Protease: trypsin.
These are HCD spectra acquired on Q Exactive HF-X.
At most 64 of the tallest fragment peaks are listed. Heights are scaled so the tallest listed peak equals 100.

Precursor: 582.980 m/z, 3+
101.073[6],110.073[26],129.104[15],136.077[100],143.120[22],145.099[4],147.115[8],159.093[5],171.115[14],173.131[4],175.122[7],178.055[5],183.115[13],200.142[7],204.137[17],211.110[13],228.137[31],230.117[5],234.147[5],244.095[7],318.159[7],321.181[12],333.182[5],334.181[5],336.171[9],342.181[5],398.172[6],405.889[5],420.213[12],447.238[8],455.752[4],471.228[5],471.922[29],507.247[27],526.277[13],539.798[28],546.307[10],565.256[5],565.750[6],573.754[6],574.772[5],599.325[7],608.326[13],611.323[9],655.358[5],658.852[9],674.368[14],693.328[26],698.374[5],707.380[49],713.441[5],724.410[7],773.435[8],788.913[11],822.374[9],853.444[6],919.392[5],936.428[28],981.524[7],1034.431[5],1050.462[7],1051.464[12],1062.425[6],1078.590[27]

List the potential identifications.
GLYPTHPAHVQVSGQR
Estimated confidence: 99%
Alternative assignments: -

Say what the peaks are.
imm(Q) at 101.073 | imm(H) at 110.073 | imm(Y) at 136.077 | a2 at 143.120 | b2 at 171.115 | y1 at 175.122 | internal PTH-H2O at 318.159 | b3 at 334.181 | internal PTH at 336.171 | y4 at 447.238 | y8++ at 455.752 | y13+++ at 471.922 | y14+++ at 526.277 | y10++ at 539.798 | y5 at 546.307 | y11-H2O++ at 599.325 | y11++ at 608.326 | y12++ at 658.852 | y6 at 674.368 | y13-H2O++ at 698.374 | y13++ at 707.380 | y7 at 773.435 | y14++ at 788.913 | y10 at 1078.590
Probably co-isolated: LNNEWSSEGK/2 at m/z 582.27, with y1 at 147.115 | y2 at 204.137 | b2 at 228.137 | y3 at 333.182 | b3 at 342.181 | y4 at 420.213 | b4 at 471.228 | y5 at 507.247 | y6 at 693.328 | y7 at 822.374 | y9 at 1050.462